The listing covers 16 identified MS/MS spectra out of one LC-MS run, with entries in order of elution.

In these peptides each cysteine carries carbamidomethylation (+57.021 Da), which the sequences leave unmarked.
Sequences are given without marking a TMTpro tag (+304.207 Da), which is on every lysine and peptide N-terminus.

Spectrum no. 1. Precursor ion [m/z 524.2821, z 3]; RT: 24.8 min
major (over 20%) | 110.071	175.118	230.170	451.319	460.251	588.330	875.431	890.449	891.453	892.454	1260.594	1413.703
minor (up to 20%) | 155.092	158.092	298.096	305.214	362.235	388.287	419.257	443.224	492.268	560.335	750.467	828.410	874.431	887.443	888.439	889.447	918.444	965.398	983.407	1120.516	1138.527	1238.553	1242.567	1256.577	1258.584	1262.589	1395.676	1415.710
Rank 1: NADRDEDK
Est. probability: 90%
Mass error: +0.0 ppm
Explained intensity: 7%
Bonds covered: 2 of 7
Residues the ladder does not order: A2-D7
Fragment matches: 451.319 y1, 305.214 tag ion, 1120.516 b7, 419.257 b1

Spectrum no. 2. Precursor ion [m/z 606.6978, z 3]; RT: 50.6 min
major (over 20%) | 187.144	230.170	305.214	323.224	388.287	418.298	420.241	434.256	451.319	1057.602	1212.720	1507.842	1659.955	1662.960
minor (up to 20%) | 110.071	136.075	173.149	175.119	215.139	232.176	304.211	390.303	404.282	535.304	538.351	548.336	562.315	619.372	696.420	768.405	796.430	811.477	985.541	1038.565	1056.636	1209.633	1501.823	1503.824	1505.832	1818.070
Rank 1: DGTLKEDK
Est. probability: 90%
Mass error: -0.0 ppm
Explained intensity: 22%
Bonds covered: 2 of 7
From protein: Microtubule-associated protein 1A (Map1a, Q9QYR6)
Residues the ladder does not order: G2-D7
Fragment matches: 451.319 y1, 305.214 tag ion, 420.241 b1, 548.336 y2-H2O, 1818.070 prec

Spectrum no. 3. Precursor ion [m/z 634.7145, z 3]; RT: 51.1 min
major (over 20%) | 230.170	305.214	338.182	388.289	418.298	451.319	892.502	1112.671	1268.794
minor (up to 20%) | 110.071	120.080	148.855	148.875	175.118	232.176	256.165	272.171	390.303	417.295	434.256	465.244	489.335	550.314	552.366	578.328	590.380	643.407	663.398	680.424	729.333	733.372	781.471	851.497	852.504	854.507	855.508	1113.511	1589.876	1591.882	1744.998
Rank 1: CIKPNETK
Est. probability: 99%
Mass error: -0.5 ppm
Explained intensity: 24%
Bonds covered: 5 of 7
Residues the ladder does not order: P4-E6
Fragment matches: 305.214 tag ion, 451.319 y1, 892.502 y5, 465.244 b1, 552.366 y2, 663.398 y3-H2O, 578.328 b2

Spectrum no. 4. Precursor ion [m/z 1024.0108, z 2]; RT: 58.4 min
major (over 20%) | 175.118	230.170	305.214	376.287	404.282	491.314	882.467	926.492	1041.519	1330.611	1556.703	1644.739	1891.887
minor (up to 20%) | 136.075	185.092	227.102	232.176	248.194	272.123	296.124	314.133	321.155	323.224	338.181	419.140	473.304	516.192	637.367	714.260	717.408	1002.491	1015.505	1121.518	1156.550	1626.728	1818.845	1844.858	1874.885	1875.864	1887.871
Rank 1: VSPESSDDTSTTVVYR
Est. probability: 99%
Mass error: -0.4 ppm
Explained intensity: 69%
Bonds covered: 9 of 15
From protein: Isoform 2 of Glutaminase kidney isoform, mitochondrial (Gls, D3Z7P3-2)
Residues the ladder does not order: P3-E4, T9-T11, T12-V14
Fragment matches: 926.492 y8, 404.282 b1, 1041.519 y9, 376.287 a1, 491.314 b2, 1556.703 y14, 175.118 y1, 305.214 tag ion, 1330.611 y12, 1121.518 b8, 321.155 y2-NH3, 1156.550 y10, 338.181 y2, 516.192 internal PESSD, 185.092 internal SP, 314.133 internal SPE, 1015.505 prec-NH3(2+), 227.102 internal PE, 637.367 y5, 717.408 b4, 419.140 internal ESSD, 296.124 internal SPE-H2O, 473.304 b2-H2O, 136.075 imm(Y)

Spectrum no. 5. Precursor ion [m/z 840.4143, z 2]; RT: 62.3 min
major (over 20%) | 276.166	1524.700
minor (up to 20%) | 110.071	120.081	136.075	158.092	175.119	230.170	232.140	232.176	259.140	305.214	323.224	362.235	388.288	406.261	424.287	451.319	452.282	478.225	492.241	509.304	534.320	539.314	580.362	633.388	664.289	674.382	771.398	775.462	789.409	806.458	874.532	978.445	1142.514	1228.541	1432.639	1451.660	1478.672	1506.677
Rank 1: FSYSVQGESDTR
Est. probability: 99%
Mass error: +1.0 ppm
Explained intensity: 48%
Bonds covered: 8 of 11
From protein: BRCA2 and CDKN1A-interacting protein (Bccip, Q9CWI3)
Residues the ladder does not order: V5-Q6, G7-E8, S9-D10
Fragment matches: 276.166 y2, 175.119 y1, 305.214 tag ion, 789.409 b4, 452.282 b1, 1228.541 y11, 424.287 a1, 259.140 y2-NH3, 539.314 b2, 158.092 y1-NH3, 478.225 y4, 771.398 b4-H2O, 136.075 imm(Y), 664.289 y6, 978.445 y9, 674.382 a3, 120.081 imm(F)

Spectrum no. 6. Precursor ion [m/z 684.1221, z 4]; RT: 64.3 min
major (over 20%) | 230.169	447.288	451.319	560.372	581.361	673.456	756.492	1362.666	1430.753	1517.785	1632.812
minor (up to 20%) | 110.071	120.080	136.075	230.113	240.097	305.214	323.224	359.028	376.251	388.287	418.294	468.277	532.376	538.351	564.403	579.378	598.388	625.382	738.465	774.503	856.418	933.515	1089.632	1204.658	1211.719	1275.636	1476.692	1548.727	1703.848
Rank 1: AALLTQQADSPEDREPQQK
Est. probability: 99%
Mass error: +0.1 ppm
Explained intensity: 65%
Bonds covered: 13 of 18
From protein: Zinc phosphodiesterase ELAC protein 2 (Elac2, Q80Y81)
Residues the ladder does not order: P11-E12, R14-Q17
Fragment matches: 560.372 b3, 447.288 b2, 673.456 b4, 451.319 y1, 1517.785 y10, 1632.812 y11, 1430.753 y9, 756.492 b5-H2O, 376.251 b1, 305.214 tag ion, 1703.848 y12, 774.503 b5, 230.113 internal TQ, 1089.632 y6, 1204.658 y7, 532.376 a3, 579.378 y2

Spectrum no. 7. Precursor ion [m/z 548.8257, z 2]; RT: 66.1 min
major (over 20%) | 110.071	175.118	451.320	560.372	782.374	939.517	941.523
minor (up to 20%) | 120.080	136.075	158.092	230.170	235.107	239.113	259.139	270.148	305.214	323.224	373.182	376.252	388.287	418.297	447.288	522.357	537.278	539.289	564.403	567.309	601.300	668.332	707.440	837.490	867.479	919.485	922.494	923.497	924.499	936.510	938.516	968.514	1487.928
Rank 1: AALFNTR
Est. probability: 99%
Mass error: +0.7 ppm
Explained intensity: 22%
Bonds covered: 5 of 6
From protein: Exosome complex exonuclease RRP42 (Exosc7, Q9D0M0)
Residues the ladder does not order: N5-T6
Fragment matches: 175.118 y1, 560.372 b3, 120.080 imm(F), 305.214 tag ion, 447.288 b2, 376.252 b1, 707.440 b4, 373.182 y3-NH3, 158.092 y1-NH3, 537.278 y4, 259.139 y2-NH3

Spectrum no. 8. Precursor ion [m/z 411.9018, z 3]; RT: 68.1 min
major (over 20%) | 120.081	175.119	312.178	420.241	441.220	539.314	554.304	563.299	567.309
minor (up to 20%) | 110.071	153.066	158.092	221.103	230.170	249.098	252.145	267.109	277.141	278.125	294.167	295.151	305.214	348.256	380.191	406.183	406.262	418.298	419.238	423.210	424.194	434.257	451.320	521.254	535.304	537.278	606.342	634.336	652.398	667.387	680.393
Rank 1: DFLLEHR
Est. probability: 99%
Mass error: -0.2 ppm
Explained intensity: 79%
Bonds covered: 6 of 6
From protein: Syntaxin-18 (Stx18, Q8VDS8)
Residues the ladder does not order: none
Fragment matches: 420.241 b1, 567.309 b2, 312.178 y2, 554.304 y4, 175.119 y1, 120.081 imm(F), 539.314 a2, 441.220 y3, 110.071 imm(H), 305.214 tag ion, 680.393 b3, 295.151 y2-NH3, 249.098 internal EH-H2O, 652.398 a3, 267.109 internal EH, 158.092 y1-NH3, 423.210 y3-H2O, 537.278 y4-NH3, 667.387 y5, 294.167 y2-H2O, 380.191 internal LEH, 424.194 y3-NH3

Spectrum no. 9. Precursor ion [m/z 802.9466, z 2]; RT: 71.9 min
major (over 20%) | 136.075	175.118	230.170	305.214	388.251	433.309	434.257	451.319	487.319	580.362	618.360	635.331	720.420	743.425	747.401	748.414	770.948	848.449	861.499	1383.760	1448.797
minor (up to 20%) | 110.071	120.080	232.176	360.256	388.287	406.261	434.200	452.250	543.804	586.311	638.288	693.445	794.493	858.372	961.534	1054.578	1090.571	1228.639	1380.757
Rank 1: M[+15.9949]VMETIEK
Est. probability: 90%
Mass error: -1.5 ppm
Explained intensity: 35%
Bonds covered: 6 of 7
From protein: Splicing factor 3B subunit 1 (Sf3b1, Q99NB9)
Residues the ladder does not order: M3-E4
Fragment matches: 451.319 y1, 305.214 tag ion, 580.362 y2, 770.948 prec-CH4SO(2+), 848.449 b5-CH4SO, 747.401 b4-CH4SO, 433.309 y1-H2O, 487.319 b2-CH4SO, 618.360 b3-CH4SO, 794.493 y4, 452.250 b1, 1054.578 y6, 1090.571 b7-CH4SO, 693.445 y3, 961.534 b6-CH4SO

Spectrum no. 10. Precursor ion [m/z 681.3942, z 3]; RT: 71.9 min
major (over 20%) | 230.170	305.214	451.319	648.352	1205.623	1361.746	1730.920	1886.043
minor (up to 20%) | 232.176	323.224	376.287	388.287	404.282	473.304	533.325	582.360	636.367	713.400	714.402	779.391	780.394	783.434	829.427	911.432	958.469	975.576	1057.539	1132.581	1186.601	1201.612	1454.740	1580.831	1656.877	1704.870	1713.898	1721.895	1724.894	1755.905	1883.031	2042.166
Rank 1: PAYFQRPENALK
Est. probability: 90%
Mass error: +0.1 ppm
Explained intensity: 15%
Bonds covered: 5 of 11
From protein: Eukaryotic translation initiation factor 3 subunit A (Eif3a, P23116)
Residues the ladder does not order: P1-A2, Q5-R6, P7-L11
Fragment matches: 451.319 y1, 305.214 tag ion, 2042.166 prec, 636.367 b3, 783.434 b4, 473.304 b2, 975.576 y6

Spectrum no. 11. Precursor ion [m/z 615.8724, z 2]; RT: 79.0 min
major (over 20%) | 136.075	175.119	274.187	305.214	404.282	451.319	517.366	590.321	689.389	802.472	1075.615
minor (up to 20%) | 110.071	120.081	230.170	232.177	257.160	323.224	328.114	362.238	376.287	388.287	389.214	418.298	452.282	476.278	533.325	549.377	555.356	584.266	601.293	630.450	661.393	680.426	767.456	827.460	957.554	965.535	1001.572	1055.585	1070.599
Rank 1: VILPDDVR
Est. probability: 99%
Mass error: -0.1 ppm
Explained intensity: 43%
Bonds covered: 6 of 7
From protein: Rab-like protein 6 (Rabl6, Q5U3K5)
Residues the ladder does not order: P4-D5
Fragment matches: 274.187 y2, 404.282 b1, 175.119 y1, 517.366 b2, 305.214 tag ion, 389.214 y3, 630.450 b3, 328.114 internal PDD, 376.287 a1, 957.554 b6, 584.266 y5-NH3, 257.160 y2-NH3, 601.293 y5, 827.460 y7

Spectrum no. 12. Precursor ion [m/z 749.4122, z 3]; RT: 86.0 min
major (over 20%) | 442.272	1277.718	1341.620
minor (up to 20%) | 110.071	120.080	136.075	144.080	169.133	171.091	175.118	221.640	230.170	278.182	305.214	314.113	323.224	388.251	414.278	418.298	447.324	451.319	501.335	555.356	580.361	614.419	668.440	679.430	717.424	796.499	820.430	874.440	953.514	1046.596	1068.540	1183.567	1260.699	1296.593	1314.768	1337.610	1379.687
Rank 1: HLLQAPVDDAQEILHSR
Est. probability: 99%
Mass error: +0.4 ppm
Explained intensity: 26%
Bonds covered: 9 of 16
From protein: Protein transport protein Sec23A (Sec23a, Q01405)
Residues the ladder does not order: P6-V7, A10-S16
Fragment matches: 442.272 b1, 555.356 b2, 305.214 tag ion, 175.118 y1, 110.071 imm(H), 668.440 b3, 1183.567 y10, 953.514 y8, 414.278 a1, 1379.687 y12, 1068.540 y9, 221.640 b1(2+), 278.182 b2(2+), 796.499 b4

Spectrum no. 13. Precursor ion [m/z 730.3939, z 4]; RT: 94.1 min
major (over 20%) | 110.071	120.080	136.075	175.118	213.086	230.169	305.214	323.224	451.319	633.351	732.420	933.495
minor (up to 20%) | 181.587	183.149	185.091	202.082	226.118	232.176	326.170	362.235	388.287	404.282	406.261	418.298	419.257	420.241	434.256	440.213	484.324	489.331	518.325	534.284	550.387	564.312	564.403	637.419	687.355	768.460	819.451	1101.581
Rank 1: GGVDVSGGVSVPDINLGEGHMSVK
Est. probability: 90%
Mass error: +0.0 ppm
Explained intensity: 61%
Bonds covered: 11 of 23
From protein: AHNAK nucleoprotein (Ahnak, E9Q616)
Residues the ladder does not order: V9-H20
Fragment matches: 633.351 b4, 451.319 y1, 305.214 tag ion, 110.071 imm(H), 732.420 b5, 213.086 internal PD, 933.495 b8, 637.419 y3, 419.257 b2, 518.325 b3, 440.213 internal PDIN, 819.451 b6, 768.460 y4, 1101.581 b10-H2O, 185.091 internal PD-CO, 362.235 b1, 202.082 internal SGG, 326.170 internal PDI, 550.387 y2

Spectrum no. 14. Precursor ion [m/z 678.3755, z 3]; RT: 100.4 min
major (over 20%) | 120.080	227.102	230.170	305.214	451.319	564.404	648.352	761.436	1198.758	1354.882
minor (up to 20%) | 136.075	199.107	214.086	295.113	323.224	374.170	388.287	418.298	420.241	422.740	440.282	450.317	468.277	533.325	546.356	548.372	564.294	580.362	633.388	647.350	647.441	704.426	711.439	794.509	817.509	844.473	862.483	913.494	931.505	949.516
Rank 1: DIDITSPEFM[+15.9949]IK
Est. probability: 99%
Mass error: -0.1 ppm
Explained intensity: 68%
Bonds covered: 9 of 11
From protein: AHNAK nucleoprotein (Ahnak, E9Q616)
Residues the ladder does not order: P7-F9
Fragment matches: 451.319 y1, 648.352 b3, 564.404 y2, 761.436 b4, 227.102 internal PE, 120.080 imm(F), 305.214 tag ion, 420.241 b1, 844.473 b5-H2O, 949.516 b6, 862.483 b5, 647.441 y3-CH4SO, 931.505 b6-H2O, 199.107 internal PE-CO, 533.325 b2, 794.509 y4-CH4SO, 711.439 y3, 374.170 internal PEF, 295.113 internal FM[+15.9949]

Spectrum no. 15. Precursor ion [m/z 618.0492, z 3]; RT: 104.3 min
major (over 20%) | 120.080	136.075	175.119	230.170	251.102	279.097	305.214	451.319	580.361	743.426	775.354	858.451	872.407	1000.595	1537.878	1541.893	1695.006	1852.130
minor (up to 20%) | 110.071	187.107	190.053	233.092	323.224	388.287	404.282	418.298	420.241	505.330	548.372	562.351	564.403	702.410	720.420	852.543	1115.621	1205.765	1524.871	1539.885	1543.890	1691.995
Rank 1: KDLIQMLVQR
Est. probability: 90%
Mass error: -0.2 ppm
Explained intensity: 12%
Bonds covered: 3 of 9
From protein: DNA topoisomerase 2-beta (Top2b, Q64511)
Residues the ladder does not order: L3-Q9
Fragment matches: 1852.130 prec, 305.214 tag ion, 1000.595 y8, 175.119 y1, 852.543 b2, 1115.621 y9

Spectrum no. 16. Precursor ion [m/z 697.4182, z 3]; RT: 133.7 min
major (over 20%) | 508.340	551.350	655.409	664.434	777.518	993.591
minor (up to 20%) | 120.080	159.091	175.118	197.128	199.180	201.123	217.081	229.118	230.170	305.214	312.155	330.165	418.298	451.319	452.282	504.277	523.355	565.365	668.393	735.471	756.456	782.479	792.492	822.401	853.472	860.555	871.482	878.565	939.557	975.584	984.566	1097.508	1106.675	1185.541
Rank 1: FVLITDILDTFGK
Est. probability: 99%
Mass error: +0.4 ppm
Explained intensity: 86%
Bonds covered: 12 of 12
From protein: VPS35 endosomal protein-sorting factor-like (Vps35l, Q8BWQ6)
Residues the ladder does not order: none
Fragment matches: 664.434 b3, 993.591 b6, 508.340 y2, 551.350 b2, 777.518 b4, 655.409 y3, 451.319 y1, 860.555 b5-H2O, 452.282 b1, 871.482 y5, 120.080 imm(F), 878.565 b5, 756.456 y4, 1106.675 b7, 975.584 b6-H2O, 305.214 tag ion, 312.155 internal ITD-H2O, 217.081 internal TD, 201.123 internal DI-CO, 330.165 internal ITD, 853.472 y5-H2O, 984.566 y6, 229.118 internal DI, 523.355 a2

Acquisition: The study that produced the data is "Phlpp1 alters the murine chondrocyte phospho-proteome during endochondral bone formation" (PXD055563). Sample source (organism): Mus musculus. Sample details: material: chondrocytes; extract: total protein (unenriched); fraction: 02. Digestion protease: trypsin. Instrument = Orbitrap Fusion Lumos.